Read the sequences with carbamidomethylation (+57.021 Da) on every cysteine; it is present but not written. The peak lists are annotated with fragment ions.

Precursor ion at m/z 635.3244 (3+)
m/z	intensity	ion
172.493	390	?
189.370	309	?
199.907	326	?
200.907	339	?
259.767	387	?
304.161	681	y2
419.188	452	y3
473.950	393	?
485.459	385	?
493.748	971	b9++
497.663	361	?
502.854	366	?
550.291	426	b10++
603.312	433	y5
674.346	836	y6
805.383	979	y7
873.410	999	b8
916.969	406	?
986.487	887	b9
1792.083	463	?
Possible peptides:
* HISN[+0.9840]GYSILLMALADER 80%

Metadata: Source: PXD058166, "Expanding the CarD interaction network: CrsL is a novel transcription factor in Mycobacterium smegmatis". The biological source of the sample is Mycolicibacterium smegmatis. FLAG pull-downs were used to find interaction partners of the essential transcription factor CarD and of ApeB in Mycobacterium smegmatis. Eluates from CarD-FLAG, ApeB-FLAG and untagged wild-type strains were analysed at exponential and stationary growth phase, one run each. Sample conditions: material: cells; genotype: ApeB-FLAG; treatment: anhydrotetracycline induction; dose: 10 ng/mL anhydrotetracycline; time: stationary phase (24 h); medium: Middlebrook 7H9 with 0.2% glycerol and 0.05% Tween 80; extract: anti-FLAG immunoprecipitation eluate. Digestion protease: trypsin. The measurements used Orbitrap Fusion Lumos as the mass spectrometer and HCD for fragmentation.